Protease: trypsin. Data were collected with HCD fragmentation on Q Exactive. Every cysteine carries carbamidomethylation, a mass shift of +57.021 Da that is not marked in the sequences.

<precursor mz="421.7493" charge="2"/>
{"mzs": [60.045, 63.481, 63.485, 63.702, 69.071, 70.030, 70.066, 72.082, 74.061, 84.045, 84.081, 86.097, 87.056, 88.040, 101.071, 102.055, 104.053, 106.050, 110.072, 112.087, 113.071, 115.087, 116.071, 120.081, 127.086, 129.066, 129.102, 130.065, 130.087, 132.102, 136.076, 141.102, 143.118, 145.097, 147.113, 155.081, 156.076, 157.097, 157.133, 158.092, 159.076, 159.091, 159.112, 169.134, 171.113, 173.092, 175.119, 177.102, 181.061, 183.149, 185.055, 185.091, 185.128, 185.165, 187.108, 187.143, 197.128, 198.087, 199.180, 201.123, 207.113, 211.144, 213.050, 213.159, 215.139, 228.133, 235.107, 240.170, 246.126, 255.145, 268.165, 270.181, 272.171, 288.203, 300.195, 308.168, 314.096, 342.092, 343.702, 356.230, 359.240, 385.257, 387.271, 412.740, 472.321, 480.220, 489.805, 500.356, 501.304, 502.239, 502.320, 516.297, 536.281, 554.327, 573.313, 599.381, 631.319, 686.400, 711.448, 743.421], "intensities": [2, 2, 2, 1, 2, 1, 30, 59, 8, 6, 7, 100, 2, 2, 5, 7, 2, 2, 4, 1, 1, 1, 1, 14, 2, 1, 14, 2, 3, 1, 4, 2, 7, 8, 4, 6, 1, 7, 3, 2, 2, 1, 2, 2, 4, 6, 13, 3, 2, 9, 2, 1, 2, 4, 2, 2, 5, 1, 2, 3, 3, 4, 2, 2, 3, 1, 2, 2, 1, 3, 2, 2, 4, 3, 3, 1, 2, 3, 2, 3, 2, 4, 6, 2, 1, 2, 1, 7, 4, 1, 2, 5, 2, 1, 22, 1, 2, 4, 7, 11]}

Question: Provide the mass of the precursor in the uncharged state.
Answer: Taking the proton mass 1.00728 off the m/z and then multiplying by 2 gives 841.484 Da.

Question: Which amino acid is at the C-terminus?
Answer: It is arginine (R).

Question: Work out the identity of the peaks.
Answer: 175.119 (y1), 272.171 (y2), 385.257 (y3), 516.297 (y4), 573.313 (y5), 686.400 (y6), 343.702 (y6²⁺), 743.421 (y7), 157.097 (b2), 270.181 (b3), 158.092 (y1-NH3), 255.145 (y2-NH3), 129.102 (a2), 412.740 (precursor-H2O²⁺), 143.118 (internal GL-CO), 171.113 (internal GL), 183.149 (internal LP-CO), 211.144 (internal LP), 228.133 (internal GLG), 70.066 (Imm-P), 72.082 (Imm-V), 86.097 (Imm-L/I), 104.053 (Imm-M), 112.087 (Imm-R-NH3)

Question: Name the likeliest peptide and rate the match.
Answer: VGLGMLPR [0.99]

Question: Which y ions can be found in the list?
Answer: y1, y2, y3, y4, y5, y6 and y7.

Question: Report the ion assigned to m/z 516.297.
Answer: The peak at m/z 516.297 is assigned to y4, which represents the last 4 residues (MLPR), charge 1+.

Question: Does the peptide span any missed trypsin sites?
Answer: Missed sites: 0.